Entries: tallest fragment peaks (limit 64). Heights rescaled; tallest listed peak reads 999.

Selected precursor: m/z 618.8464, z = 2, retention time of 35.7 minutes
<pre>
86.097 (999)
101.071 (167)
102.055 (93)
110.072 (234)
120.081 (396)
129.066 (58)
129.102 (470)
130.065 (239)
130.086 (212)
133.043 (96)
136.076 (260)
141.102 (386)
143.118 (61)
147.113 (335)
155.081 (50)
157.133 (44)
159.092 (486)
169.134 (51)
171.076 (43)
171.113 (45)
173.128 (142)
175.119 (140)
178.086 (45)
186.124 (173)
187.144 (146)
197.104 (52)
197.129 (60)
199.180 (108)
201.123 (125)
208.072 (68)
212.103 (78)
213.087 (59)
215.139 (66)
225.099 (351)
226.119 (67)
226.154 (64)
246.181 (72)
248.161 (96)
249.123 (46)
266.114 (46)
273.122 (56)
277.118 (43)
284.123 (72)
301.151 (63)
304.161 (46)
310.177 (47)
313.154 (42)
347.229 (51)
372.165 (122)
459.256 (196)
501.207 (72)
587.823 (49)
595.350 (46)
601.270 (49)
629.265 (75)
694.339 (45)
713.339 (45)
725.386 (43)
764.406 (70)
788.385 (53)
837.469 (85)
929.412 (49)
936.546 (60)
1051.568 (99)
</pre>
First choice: (+57.02)-KDVLETFTVK
Chance of being right: 50%
Also possible: K(+57.02)DVLETFTVK 40%
Organism: Homo sapiens
Neutral mass: 1235.678 Da
Assigned peaks under the best match: 86.097 Imm-L/I; 102.055 Imm-E; 120.081 Imm-F; 129.102 y(1)-H2O; 130.086 y(1)-NH3; 147.113 y(1); 186.124 b(1); 246.181 y(2); 284.123 b(2)-NH3; 301.151 b(2); 347.229 y(3); 595.350 y(5); 725.386 b(6)-H2O; 837.469 y(7); 936.546 y(8); 1051.568 y(9)

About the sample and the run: The sample analysed here came from Homo sapiens. Sample conditions: strain: HBLAK; material: cultured cells; genotype: empty vector control; health: benign urothelial; medium: CnT-Prime epithelial culture medium. The protein sample was treated with trypsin for digestion. Instrument used: Q Exactive. Fragmentation used: HCD.